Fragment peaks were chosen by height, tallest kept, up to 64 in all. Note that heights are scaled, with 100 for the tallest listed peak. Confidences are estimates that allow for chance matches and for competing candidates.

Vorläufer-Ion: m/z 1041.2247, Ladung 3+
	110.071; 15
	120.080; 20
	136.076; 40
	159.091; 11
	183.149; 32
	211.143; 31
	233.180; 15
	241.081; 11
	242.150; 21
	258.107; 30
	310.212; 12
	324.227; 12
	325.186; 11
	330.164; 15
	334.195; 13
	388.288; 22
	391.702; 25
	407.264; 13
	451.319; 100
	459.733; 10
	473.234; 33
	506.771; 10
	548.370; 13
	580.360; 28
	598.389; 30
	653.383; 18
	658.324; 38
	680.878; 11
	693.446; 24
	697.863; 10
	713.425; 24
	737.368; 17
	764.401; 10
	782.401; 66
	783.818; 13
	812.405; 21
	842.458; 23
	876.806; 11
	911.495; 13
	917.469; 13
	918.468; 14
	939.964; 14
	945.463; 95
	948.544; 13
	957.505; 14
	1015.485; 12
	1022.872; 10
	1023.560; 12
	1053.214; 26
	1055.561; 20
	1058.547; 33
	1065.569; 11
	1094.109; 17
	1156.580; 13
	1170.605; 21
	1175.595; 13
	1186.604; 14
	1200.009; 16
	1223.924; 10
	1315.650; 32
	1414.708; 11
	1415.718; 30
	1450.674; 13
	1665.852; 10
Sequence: [+304.2071]-TNFDYLQEVPILTLDVNEDFK[+304.2071]
How sure: very high, 99%
Modifications: a TMTpro tag on the N-terminus and a TMTpro tag on K21 | Error: +0.2 ppm | Backbone bonds with an ion: 11 of 20 | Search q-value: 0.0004 | Protein: Deoxycytidine kinase (DCK, P27707) | Protein positions: 223-243 | Neutral mass: 3120.652 Da | Order not fixed by the main ion series: T1-D4, P10-L14, V16-N17, E18-D19
Annotated peaks: immonium F (120.08), immonium Y (136.08), int(PI-28) (183.15), int(PI) (211.14), int(LQ) (242.15), int(QE) (258.11), int(VPI) (310.21), int(PIL) (324.23), int(TLD) (330.16), y1 (451.32), y2 (598.39), int(PILTLD) (653.38), b4 (782.40), y4 (842.46), a5 (917.47), a5 M+1 (918.47), b5 (945.46), y15-18^2 (1023.56), y6 (1055.56), b6 (1058.55), y7 (1170.61), b7 (1186.60), b8 (1315.65), b9 (1414.71)

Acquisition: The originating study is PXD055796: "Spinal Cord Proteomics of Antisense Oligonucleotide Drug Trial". Taxon: Homo sapiens. Experimental condition: run type: fraction series; material: spinal cord tissue; extract: high-pH reversed-phase peptide fraction; fraction: 86. For digestion, trypsin was used. Precursors were fragmented using HCD; instrument: Orbitrap Astral.